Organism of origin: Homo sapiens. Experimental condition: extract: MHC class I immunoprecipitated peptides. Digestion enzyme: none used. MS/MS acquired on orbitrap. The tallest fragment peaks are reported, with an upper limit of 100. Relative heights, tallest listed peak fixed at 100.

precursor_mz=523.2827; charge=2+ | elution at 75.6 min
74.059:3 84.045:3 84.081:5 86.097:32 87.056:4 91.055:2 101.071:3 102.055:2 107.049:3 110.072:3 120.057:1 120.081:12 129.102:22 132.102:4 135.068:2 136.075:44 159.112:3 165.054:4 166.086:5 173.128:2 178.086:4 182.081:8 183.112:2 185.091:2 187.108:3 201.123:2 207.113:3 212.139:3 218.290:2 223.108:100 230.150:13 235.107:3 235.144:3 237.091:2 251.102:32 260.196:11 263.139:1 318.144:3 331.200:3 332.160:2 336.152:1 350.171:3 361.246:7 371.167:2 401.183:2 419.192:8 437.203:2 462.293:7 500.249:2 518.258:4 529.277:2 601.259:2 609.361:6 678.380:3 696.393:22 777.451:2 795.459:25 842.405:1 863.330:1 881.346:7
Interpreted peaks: 223.108: a2 | 136.075: immonium Y | 251.102: b2 | 86.097: immonium L/I | 795.459: y7 | 696.393: y6 | 230.150: internal TK | 120.081: immonium F | 260.196: y2 | 419.192: b4-H2O | 361.246: y3 | 462.293: y4 | 609.361: y5 | 84.081: immonium K-NH3 | 132.102: y1 | 235.144: internal YV-CO | 235.107: internal SF | 678.380: y6-H2O | 159.112: internal VS-CO | 331.200: internal TTK | 187.108: internal VS | 74.059: immonium T | 350.171: b3 | 212.139: internal TK-H2O | 207.113: internal SF-CO | 332.160: b3-H2O | 777.451: y7-H2O | 437.203: b4 | 263.139: internal YV
Likeliest peptide: SYVSFTTKL
Confidence: very strong, 99%
Mods: none
Mass error: +1.6 ppm
Intensity explained: 78%
Backbone bonds with an ion: 7 of 8
Source protein: Tectonic-1 (TCTN1, Q2MV58)
Protein positions: 191-199
Organism: Homo sapiens
Observed mass: 1044.551 Da